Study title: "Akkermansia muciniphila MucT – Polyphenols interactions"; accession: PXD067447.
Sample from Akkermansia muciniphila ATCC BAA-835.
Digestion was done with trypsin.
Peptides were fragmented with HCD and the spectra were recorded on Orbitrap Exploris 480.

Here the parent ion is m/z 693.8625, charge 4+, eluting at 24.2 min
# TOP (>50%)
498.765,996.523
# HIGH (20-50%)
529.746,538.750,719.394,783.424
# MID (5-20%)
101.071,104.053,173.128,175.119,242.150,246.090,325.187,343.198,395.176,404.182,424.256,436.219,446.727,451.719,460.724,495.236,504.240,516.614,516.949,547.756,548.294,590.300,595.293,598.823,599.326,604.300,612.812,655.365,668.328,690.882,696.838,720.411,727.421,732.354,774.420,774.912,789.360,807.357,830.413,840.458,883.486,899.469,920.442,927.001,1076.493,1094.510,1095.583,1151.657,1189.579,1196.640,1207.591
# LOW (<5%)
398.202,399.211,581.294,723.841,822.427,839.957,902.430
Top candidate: MNLHSHSISSLQGALTVPGDKSISHR
Assignment confidence: confident, 99%
Runners-up: -
Elemental formula: C117H194N38O38S; Calculated mass: 2771.4137 Da; Share of listed intensity explained: 83%; Organism: Akkermansia muciniphila; Measured neutral mass: 2771.421 Da
Peak labels: 175.119 [y1] | 399.211 [y3] | 599.326 [y5] | 727.421 [y6] | 899.469 [y8] | 996.523 [y9] | 498.765 [y9(2+)] | 1095.583 [y10] | 548.294 [y10(2+)] | 1196.640 [y11] | 598.823 [y11(2+)] | 655.365 [y12(2+)] | 690.882 [y13(2+)] | 719.394 [y14(2+)] | 783.424 [y15(2+)] | 883.486 [y17(2+)] | 927.001 [y18(2+)] | 246.090 [b2] | 807.357 [b7] | 404.182 [b7(2+)] | 920.442 [b8] | 460.724 [b8(2+)] | 504.240 [b9(2+)] | 1094.510 [b10] | 547.756 [b10(2+)] | 1207.591 [b11] | 604.300 [b11(2+)] | 668.328 [b12(2+)] | 696.838 [b13(2+)] | 732.354 [b14(2+)] | 774.420 [y15-H2O(2+)] | 774.912 [y15-NH3(2+)] | 395.176 [b7-H2O(2+)] | 902.430 [b8-H2O] | 451.719 [b8-H2O(2+)] | 495.236 [b9-H2O(2+)] | 1076.493 [b10-H2O] | 538.750 [b10-H2O(2+)] | 1189.579 [b11-H2O] | 595.293 [b11-H2O(2+)] | 723.841 [b14-NH3(2+)] | 830.413 [b16-H2O(2+)] | 242.150 [int. LQ] | 343.198 [int. GALT] | 398.202 [int. PGDK] | 101.071 [Q immonium] | 104.053 [M immonium]